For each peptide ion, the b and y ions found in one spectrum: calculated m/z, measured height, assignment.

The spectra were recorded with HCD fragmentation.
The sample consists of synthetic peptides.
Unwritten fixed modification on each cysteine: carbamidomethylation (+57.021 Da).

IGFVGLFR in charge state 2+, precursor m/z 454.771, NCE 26
171.113=21% b2
175.119=3% y1
296.184=1% y5 2+
318.181=33% b3
322.187=5% y2
369.719=12% y6 2+
398.229=1% y7 2+
417.250=5% b4
435.271=7% y3
474.271=2% b5
492.293=100% y4
587.355=1% b6
591.361=55% y5
738.430=36% y6
795.451=93% y7

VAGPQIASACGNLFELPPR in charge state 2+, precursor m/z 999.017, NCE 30
171.113=2% b2
175.119=12% y1
228.134=4% b3
272.172=7% y2
369.224=100% y3
453.246=14% b5
482.309=23% y4
566.330=12% b6
611.351=8% y5
637.367=8% b7
758.420=12% y6
795.436=2% b9
871.504=5% y7
885.454=4% y16 2+
985.547=2% y8
1042.568=20% y9
1202.599=27% y10
1239.615=1% b13
1273.636=26% y11
1360.668=59% y12
1431.705=79% y13
1544.789=13% y14

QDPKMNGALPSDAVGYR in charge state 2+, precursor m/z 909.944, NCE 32
175.119=12% y1
244.093=7% b2
338.182=3% y2
341.146=3% b3
395.204=12% y3
469.241=3% b4
494.272=4% y4
565.309=47% y5
600.281=8% b5
680.336=2% y6
714.324=1% b6
739.875=10% y14 2+
767.368=5% y7
788.401=87% y15 2+
842.383=2% b8
864.421=100% y8
955.467=3% b9
977.505=30% y9
1048.542=11% y10
1105.564=33% y11
1219.607=45% y12
1350.647=34% y13
1478.742=2% y14
1575.795=2% y15

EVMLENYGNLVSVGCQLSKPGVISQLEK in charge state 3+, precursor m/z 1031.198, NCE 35
147.113=14% y1
229.118=80% b2
360.159=31% b3
389.239=14% y3
473.243=10% b4
604.330=28% y5
717.414=18% y6
822.443=14% y15 2+
879.392=13% b7
915.493=28% y17 2+
965.027=14% y18 2+
970.557=100% y9
1021.569=10% y19 2+
1098.652=11% y10
1107.102=13% y21 2+
1185.684=22% y11
1245.655=11% y23 2+
1298.768=10% y12
1643.879=21% y15
1829.979=15% y17

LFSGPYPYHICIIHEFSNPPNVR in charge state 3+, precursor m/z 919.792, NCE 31
175.119=38% y1
261.160=49% b2
348.192=17% b3
485.283=11% y4
582.336=100% y5
598.794=23% y10 2+
696.379=27% y6
783.411=61% y7
914.448=19% b15 2+
916.965=12% y15 2+
930.479=77% y8
998.497=13% y16 2+
1047.023=41% y17 2+
1059.522=67% y9
1062.504=21% b9
1196.581=53% y10
1249.108=17% y21 2+
1309.665=19% y11
1422.749=12% y12
1561.787=14% b13

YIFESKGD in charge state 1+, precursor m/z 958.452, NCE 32
277.155=100% b2
319.161=60% y3
406.193=84% y4
424.223=42% b3
535.236=26% y5
553.266=23% b4
640.298=10% b5
682.304=48% y6
768.393=9% b6
825.414=18% b7

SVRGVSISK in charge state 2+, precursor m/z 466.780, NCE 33
147.113=57% y1
187.108=5% b2
234.145=84% y2
293.669=3% b6 2+
343.209=8% b3
347.229=5% y3
373.730=1% y7 2+
393.727=5% b8 2+
400.230=3% b4
434.261=6% y4
499.299=14% b5
586.331=100% b6
590.351=6% y6
699.415=82% b7
746.452=4% y7
786.447=51% b8

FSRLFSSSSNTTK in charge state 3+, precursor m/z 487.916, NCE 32
147.113=17% y1
235.108=3% b2
248.160=27% y2
252.650=2% b4 2+
319.161=3% y6 2+
326.184=2% b5 2+
349.208=26% y3
369.700=3% b6 2+
391.209=29% b3
463.251=21% y4
504.293=40% b4
550.283=70% y5
614.320=10% y11 2+
637.315=100% y6
651.361=52% b5
657.836=72% y12 2+
724.347=68% y7
738.393=31% b6
811.379=44% y8
825.425=15% b7

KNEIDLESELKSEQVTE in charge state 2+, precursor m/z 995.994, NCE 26
243.145=8% b2
348.177=8% y3
372.188=11% b3
476.235=11% y4
485.272=24% b4
600.299=39% b5
605.278=4% y5
692.310=9% y6
713.383=26% b6
820.405=28% y7
822.410=45% b14 2+
842.425=34% b7
871.944=100% b15 2+
922.468=63% b16 2+
929.457=11% b8
931.947=4% y16 2+
933.489=18% y8
1058.500=23% b9
1062.531=5% y9
1149.563=27% y10
1171.584=44% b10
1278.606=21% y11
1299.679=23% b11
1386.711=6% b12
1391.690=26% y12
1506.717=19% y13
1515.754=14% b13
1619.801=6% y14
1862.887=8% y16

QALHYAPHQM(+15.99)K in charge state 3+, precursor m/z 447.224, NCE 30
147.113=24% y1
200.103=13% b2
280.136=14% y4 2+
294.148=17% y2
313.187=5% b3
328.663=80% y5 2+
364.181=17% y6 2+
422.207=16% y3
445.713=24% y7 2+
450.246=6% b4
459.733=12% b8 2+
514.243=52% y8 2+
523.762=4% b9 2+
559.266=41% y4
570.785=13% y9 2+
597.280=26% b10 2+
606.303=6% y10 2+
656.318=100% y5
684.346=4% b6
727.356=18% y6
890.419=27% y7

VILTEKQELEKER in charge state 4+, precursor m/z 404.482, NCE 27
175.119=4% y1
213.160=9% b2
216.632=1% y3 2+
281.153=1% y4 2+
304.162=3% y2
337.695=5% y5 2+
353.865=1% y8 3+
396.879=1% y9 3+
402.217=1% y6 2+
430.561=22% y10 3+
432.257=8% y3
466.246=3% y7 2+
468.256=80% y11 3+
505.951=30% y12 3+
530.293=21% y8 2+
561.299=10% y4
594.815=26% y9 2+
645.338=100% y10 2+
674.383=5% y5
701.880=22% y11 2+
803.426=6% y6
931.484=9% y7
1059.579=1% y8
1188.622=1% y9

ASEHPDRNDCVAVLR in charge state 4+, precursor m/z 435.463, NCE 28
159.076=8% b2
175.119=19% y1
194.139=2% y3 2+
213.093=2% b4 2+
229.658=2% y4 2+
288.203=30% y2
341.481=1% b9 3+
387.271=66% y3
394.825=4% b10 3+
397.183=4% b7 2+
425.178=8% b4
438.891=5% y11 3+
458.309=78% y4
484.577=29% y12 3+
511.718=21% b9 2+
522.244=5% b14 3+
527.591=4% y13 3+
551.793=6% y9 2+
556.602=72% y14 3+
557.377=6% y5
591.733=91% b10 2+
609.306=4% y10 2+
641.267=22% b11 2+
657.833=100% y11 2+
676.786=9% b12 2+
717.408=5% y6
726.362=10% y12 2+
1022.429=1% b9
1182.459=1% b10

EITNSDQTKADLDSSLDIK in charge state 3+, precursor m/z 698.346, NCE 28
147.113=9% y1
243.134=19% b2
260.197=27% y2
344.182=2% b3
375.224=4% y3
445.745=1% y8 2+
488.308=4% y4
509.246=3% b9 2+
545.257=1% b5
575.340=6% y5
602.825=7% y11 2+
653.348=7% y12 2+
662.372=20% y6
717.378=8% y13 2+
774.891=21% y14 2+
777.399=28% y7
788.342=1% b7
818.407=42% y15 2+
875.429=41% y16 2+
890.483=12% y8
925.953=100% y17 2+
982.495=2% y18 2+
1005.510=13% y9
1076.547=14% y10
1305.690=1% y12